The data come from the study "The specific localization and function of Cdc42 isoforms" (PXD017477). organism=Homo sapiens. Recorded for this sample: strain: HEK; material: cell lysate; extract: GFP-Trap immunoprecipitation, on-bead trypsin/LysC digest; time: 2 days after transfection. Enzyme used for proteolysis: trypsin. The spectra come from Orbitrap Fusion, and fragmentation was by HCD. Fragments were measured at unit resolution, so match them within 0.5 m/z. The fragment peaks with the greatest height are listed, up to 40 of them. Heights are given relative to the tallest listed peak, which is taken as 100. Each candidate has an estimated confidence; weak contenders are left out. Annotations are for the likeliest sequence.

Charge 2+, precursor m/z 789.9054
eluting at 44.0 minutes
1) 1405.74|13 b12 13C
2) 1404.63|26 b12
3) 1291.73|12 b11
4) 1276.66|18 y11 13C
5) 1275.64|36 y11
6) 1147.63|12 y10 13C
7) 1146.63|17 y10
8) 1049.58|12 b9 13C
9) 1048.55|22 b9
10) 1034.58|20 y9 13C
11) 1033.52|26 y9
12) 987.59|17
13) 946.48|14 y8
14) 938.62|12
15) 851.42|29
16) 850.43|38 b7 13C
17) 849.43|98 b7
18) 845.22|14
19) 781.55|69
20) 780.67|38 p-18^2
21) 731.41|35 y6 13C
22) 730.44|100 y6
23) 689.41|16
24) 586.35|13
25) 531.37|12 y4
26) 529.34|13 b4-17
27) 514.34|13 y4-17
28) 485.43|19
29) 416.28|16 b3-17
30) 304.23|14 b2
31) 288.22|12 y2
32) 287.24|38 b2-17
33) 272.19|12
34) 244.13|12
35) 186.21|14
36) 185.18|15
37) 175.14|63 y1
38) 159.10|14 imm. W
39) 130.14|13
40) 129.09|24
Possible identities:
#1 FRELSTDAQWGIR: 99%
Theoretical neutral mass: 1577.7950 Da; Error: +0.8 ppm; Intensity explained: 72%; Backbone bonds with an ion: 8 of 12; From protein: Kinetochore-associated protein 1 (KNTC1, P50748); Order not shown by the fragments: F1-R2, T6-D7, A8-Q9, W10-G11